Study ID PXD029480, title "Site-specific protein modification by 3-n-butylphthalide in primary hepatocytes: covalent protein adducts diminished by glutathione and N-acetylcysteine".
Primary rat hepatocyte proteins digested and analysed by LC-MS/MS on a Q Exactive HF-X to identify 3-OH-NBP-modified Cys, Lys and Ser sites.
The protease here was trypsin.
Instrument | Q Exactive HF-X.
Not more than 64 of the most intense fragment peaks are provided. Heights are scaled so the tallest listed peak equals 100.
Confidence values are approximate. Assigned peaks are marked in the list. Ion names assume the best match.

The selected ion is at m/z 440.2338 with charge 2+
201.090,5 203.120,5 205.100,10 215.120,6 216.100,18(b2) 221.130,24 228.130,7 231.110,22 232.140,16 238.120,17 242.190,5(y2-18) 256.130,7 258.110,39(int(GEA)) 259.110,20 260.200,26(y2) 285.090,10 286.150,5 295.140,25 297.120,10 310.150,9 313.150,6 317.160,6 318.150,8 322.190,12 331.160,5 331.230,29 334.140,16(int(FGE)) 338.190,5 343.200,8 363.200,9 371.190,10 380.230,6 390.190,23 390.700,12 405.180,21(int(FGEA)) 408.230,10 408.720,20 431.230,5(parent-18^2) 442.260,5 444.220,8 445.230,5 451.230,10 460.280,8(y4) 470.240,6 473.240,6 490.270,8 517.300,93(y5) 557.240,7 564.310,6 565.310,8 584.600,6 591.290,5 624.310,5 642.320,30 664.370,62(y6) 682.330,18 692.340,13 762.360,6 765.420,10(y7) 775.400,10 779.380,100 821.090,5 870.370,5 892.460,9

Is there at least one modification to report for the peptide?
No, none.

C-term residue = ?
Lysine, i.e. K.

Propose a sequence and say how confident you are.
NTFGEALK
Confidence in the match: high, 99%
Alternative assignments: none